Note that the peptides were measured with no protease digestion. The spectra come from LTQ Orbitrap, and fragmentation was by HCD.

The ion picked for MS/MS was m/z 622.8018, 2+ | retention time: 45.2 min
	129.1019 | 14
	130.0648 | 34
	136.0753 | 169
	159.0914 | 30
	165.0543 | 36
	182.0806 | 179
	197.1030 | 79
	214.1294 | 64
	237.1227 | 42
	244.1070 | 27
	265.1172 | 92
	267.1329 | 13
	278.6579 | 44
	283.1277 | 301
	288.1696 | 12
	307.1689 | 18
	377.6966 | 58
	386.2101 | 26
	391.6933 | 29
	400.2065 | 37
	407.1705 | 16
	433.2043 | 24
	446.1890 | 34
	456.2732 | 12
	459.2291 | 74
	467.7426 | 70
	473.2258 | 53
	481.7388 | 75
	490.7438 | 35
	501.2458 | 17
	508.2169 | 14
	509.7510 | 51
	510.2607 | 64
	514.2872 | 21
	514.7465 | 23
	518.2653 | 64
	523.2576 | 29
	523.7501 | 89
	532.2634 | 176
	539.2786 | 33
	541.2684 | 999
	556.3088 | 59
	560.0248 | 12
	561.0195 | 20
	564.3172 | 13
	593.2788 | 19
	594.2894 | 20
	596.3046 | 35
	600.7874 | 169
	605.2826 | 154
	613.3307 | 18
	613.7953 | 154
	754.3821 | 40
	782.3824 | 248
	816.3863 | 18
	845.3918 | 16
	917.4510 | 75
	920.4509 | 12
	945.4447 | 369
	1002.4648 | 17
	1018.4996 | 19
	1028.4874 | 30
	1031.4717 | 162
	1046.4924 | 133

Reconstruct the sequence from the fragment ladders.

Precursor neutral mass is 1243.589 Da (m/z 622.8018, charge state 2+).

y ladder, starting at 19.018 for water plus a proton, read from the C-terminus:
y1 182.0806: +163.0628 = Y
y2 283.1277: +101.0471 = T
y3 446.1890: +163.0613 = Y
y ion 845.3918: +399.2028 = an open gap
y ion 1031.4717: +186.0799 = W
What remains between the final y ion and the whole peptide (MH+)? 213.12 = a mass that would fit G + R, or N + V

b ladder, read from the N-terminal end, beginning with a proton (1.007):
b2 214.1294: +213.1221 = a mass that would fit G + R, or N + V
b3 400.2065: +186.0771 = W
b4 556.3088: +156.1023 = R
b5 613.3307: +57.0219 = G

The complement of y 446.1890 lies 186.08 from b 613.3307: W

From these steps alone: <213.1221>WRGWYTY.

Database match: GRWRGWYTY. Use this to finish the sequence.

213.1221 Da is GR, whose residues add up to 213.123.
The peptide's calculated mass is 1243.589 Da.

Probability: 99%
Annotation:
182.0806  y1
283.1277  y2
446.1890  y3
845.3918  y6
1031.4717  y7
594.2894  y8++
214.1294  b2
400.2065  b3
556.3088  b4
278.6579  b4++
613.3307  b5
307.1689  b5++
481.7388  b7++
532.2634  b8++
265.1172  y2-H2O
197.1030  b2-NH3
539.2786  b4-NH3
596.3046  b5-NH3
782.3824  b6-NH3
391.6933  b6-NH3++
945.4447  b7-NH3
473.2258  b7-NH3++
1046.4924  b8-NH3
523.2576  b8-H2O++
523.7501  b8-NH3++
613.7953  p-H2O++
244.1070  GW internal
407.1705  GWY internal
508.2169  GWYT internal
136.0753  imm. Y
159.0914  imm. W